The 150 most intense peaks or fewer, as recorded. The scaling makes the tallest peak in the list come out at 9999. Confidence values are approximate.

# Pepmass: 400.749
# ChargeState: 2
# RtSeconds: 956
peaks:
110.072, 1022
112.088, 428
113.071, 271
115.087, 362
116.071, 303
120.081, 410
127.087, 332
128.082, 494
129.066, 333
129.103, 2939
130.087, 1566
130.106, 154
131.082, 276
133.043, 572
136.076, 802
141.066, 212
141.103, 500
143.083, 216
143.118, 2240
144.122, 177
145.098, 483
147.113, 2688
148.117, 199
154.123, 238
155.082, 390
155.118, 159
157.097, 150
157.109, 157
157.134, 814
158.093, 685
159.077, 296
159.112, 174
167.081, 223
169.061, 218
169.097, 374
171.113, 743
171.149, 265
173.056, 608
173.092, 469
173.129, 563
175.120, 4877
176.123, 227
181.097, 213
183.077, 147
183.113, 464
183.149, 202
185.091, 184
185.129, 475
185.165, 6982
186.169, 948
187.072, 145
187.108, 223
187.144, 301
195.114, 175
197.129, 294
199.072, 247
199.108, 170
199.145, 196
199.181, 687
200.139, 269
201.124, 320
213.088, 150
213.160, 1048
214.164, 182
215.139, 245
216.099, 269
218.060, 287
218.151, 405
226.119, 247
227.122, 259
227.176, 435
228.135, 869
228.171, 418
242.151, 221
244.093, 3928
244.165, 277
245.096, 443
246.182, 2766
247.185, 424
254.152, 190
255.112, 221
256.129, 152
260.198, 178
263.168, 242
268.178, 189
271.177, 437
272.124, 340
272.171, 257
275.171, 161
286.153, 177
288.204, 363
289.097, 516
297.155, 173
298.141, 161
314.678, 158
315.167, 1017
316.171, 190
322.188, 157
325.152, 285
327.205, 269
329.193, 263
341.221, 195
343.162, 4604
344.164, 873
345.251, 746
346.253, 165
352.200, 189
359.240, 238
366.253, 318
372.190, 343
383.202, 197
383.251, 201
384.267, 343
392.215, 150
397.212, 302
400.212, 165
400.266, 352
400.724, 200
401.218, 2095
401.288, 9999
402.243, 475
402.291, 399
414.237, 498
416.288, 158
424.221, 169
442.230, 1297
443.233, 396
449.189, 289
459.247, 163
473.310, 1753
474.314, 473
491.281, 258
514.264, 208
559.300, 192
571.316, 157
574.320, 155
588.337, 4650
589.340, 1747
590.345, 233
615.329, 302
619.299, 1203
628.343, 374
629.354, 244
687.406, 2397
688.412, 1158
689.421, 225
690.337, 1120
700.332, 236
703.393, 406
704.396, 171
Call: IVDGAVVK (confidence 0.99)
Mods: none; Chemical formula: C36H65N9O11; Explained intensity: 44%; Species: Homo sapiens; Order taken from the database: none
Assigned peaks: {"147.113": "y1", "246.182": "y2", "345.251": "y3", "416.288": "y4", "473.310": "y5", "588.337": "y6", "687.406": "y7", "213.160": "b2", "129.103": "y1-H2O", "130.087": "y1-NH3", "228.171": "y2-H2O", "571.316": "y6-NH3", "185.165": "a2", "228.135": "internal GAV", "244.093": "internal DGA", "272.124": "internal VDG", "327.205": "internal GAVV", "343.162": "internal VDGA", "130.106": "y1-H2O+i", "148.117": "y1+i", "186.169": "a2+i", "214.164": "b2+i", "245.096": "internal DGA+i", "247.185": "y2+i", "344.164": "internal VDGA+i", "346.253": "y3+i", "474.314": "y5+i", "589.340": "y6+i", "590.345": "y6+2i", "688.412": "y7+i", "689.421": "y7+2i"}

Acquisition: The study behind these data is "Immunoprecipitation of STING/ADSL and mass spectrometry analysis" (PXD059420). Biological source: Homo sapiens. The study looks for proteins that interact with STING under hypoxia in a breast cancer cell line, using anti-Flag immunoprecipitation of Flag-STING followed by gel separation and LC-MS/MS. It also maps phosphorylation of purified ADSL by IKKβ in an in vitro kinase assay. Sample details: strain: BT-549; material: cells; genotype: Flag-STING expression; treatment: anti-Flag immunoprecipitation. Proteolysis was carried out with trypsin. The peptide ions were fragmented by HCD; the mass spectrometer was LTQ Orbitrap Elite.